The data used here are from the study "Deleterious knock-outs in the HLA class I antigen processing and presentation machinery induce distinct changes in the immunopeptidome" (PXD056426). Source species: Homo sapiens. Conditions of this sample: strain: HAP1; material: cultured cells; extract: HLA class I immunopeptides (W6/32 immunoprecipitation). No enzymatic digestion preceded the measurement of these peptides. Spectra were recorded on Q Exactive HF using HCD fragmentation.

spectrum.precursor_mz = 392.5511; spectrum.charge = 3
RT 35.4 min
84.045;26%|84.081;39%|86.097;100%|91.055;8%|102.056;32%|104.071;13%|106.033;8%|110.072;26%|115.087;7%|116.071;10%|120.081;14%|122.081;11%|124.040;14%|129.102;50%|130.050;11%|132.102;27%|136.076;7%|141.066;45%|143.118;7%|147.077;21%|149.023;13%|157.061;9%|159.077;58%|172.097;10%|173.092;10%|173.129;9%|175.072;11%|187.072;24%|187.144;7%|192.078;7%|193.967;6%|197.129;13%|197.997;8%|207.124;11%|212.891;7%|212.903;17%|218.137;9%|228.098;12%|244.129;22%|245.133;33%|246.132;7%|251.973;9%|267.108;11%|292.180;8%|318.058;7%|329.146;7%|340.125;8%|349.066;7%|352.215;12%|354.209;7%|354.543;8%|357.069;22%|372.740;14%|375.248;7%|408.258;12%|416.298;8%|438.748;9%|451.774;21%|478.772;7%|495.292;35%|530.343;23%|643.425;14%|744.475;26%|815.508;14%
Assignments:
ion	m/z
Imm-E-H2O	84.05
Imm-K-NH3	84.08
Imm-L/I	86.10
Imm-E	102.06
y1	132.10
a2	159.08
b2	187.07
y6 2+	372.74
y7 2+	408.26
y3	416.30
y8 2+	451.77
y9 2+	495.29
y4	530.34
y5	643.43
y6	744.48
y7	815.51
Possible identities:
1. GESSATINKRL, probability 99%
Monoisotopic mass: 1174.6306 Da
Share of listed intensity explained: 44%
Cleavages seen: 8 of 10
Protein match: DEP domain-containing protein 1A (DEPDC1, Q5TB30)
Neutral mass: 1174.631 Da
Order taken from the database: G1-E2, K9-R10